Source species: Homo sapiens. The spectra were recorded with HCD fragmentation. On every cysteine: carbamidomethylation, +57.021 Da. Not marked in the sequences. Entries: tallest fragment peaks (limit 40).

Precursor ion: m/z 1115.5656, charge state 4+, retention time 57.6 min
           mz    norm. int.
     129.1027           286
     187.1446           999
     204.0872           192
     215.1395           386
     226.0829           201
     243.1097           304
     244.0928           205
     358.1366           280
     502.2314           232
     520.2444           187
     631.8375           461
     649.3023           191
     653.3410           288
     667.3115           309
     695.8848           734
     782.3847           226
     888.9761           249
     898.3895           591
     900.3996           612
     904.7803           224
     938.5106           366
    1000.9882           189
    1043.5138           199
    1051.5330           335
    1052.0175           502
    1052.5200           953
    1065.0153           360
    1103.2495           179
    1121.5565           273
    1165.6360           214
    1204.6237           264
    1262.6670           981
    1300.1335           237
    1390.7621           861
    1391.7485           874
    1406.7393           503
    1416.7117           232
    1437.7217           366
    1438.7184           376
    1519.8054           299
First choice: no confident match